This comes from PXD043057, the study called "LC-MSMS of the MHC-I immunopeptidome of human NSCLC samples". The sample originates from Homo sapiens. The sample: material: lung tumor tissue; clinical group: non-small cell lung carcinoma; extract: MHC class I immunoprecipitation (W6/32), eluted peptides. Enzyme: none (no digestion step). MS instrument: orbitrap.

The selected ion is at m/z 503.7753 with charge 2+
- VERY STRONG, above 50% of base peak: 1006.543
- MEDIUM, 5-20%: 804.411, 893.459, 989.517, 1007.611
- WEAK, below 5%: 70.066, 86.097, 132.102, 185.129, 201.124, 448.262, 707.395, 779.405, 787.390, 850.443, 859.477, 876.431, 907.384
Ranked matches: {"RAFGTRDAL": "90%"}
Mods: none
Elemental formula: C43H71N15O13
Calculated monoisotopic mass: 1005.5356 Da
Precursor error: +0.5 ppm
Bond coverage: 4 of 8
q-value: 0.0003
From protein: mRNA decay activator protein ZFP36L2 (ZFP36L2, P47974)
What each peak is:
86.097	Imm-L/I
132.102	y1
185.129	y2-H2O
779.405	y7
787.390	b7-NH3
804.411	b7
850.443	y8
1006.543	prec